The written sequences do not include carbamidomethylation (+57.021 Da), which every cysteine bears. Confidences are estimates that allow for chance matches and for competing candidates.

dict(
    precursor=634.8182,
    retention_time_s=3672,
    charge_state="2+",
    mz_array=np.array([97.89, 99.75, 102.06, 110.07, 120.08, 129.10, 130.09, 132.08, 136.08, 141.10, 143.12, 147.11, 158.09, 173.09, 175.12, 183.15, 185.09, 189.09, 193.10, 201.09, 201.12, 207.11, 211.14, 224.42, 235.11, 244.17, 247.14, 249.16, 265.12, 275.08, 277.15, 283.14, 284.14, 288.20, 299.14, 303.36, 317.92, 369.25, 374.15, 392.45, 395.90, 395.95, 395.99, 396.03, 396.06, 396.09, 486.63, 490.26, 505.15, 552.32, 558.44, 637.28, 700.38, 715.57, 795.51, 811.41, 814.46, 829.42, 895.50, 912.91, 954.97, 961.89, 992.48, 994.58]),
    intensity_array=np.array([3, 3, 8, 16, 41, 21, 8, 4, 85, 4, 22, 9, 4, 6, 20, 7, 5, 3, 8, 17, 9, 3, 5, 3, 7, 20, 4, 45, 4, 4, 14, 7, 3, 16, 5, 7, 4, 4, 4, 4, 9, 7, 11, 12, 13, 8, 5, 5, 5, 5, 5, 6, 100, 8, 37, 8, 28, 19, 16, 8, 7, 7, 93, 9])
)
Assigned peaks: immonium E at 102.06, immonium Y at 136.08, y(1)-NH3 at 158.09, y(1) at 175.12, a(2) at 249.16, b(2) at 277.15, internal-PW at 284.14, y(2) at 288.20, y(5) at 700.38, y(6)-H2O at 811.41, y(6) at 829.42, y(7) at 992.48
Putative peptide: LYYEPWELR
Match confidence: 99%
Alternative assignments: n/a
Modified residues: none
Elemental formula: C62H85N13O16
Intensity explained: 46%
Protein match: Phosphorylase b kinase regulatory subunit (A0A3Q0KPK2)
Position in protein: 306-314
Organism: Schistosoma mansoni
Measured neutral mass: 1267.622 Da
Order not shown by the fragments: L1-Y2, P5-E7

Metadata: organism=Schistosoma mansoni. Sample conditions: material: esophageal fragment of adult worm; time: adult, 45 days after mouse infection. The protein sample was treated with trypsin for digestion. Data acquired on Q Exactive HF.